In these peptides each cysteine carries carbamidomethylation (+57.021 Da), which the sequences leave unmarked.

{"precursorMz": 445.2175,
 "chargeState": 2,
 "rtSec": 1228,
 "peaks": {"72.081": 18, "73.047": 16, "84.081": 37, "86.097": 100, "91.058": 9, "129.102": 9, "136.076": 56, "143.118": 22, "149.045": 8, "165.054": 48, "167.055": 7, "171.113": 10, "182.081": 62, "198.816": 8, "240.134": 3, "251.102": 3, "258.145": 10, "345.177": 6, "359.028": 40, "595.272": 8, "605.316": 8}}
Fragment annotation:
| m/z | ion |
|---|---|
| 182.081 | y(1) +Y |
| 258.145 | b(2) +KE |
| 345.177 | b(3) +S |
| 595.272 | b(5) +YS |
| 240.134 | b(2)-H2O |
| 251.102 | internal-SY |
| 84.081 | imm. K-NH3 |
| 86.097 | imm. L/I |
| 136.076 | imm. Y |
Suggested sequence: KESYSIY, 0.98
Mods: none; Formula: C41H60N8O14; Monoisotopic mass: 888.4229 Da; Matched intensity: 59%; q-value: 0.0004; Observed mass: 888.420 Da; Termini: one end was not made by the enzyme

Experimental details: The sample was obtained from Homo sapiens. The sample: material: neutrophil extracellular trap proteins (nuclease-released); treatment: A23187 (calcium ionophore); dose: 3.8 µM; time: 4 h stimulation; medium: RPMI 1640 with 2% human AB serum. Cleavage enzyme: trypsin. Instrument: Q Exactive.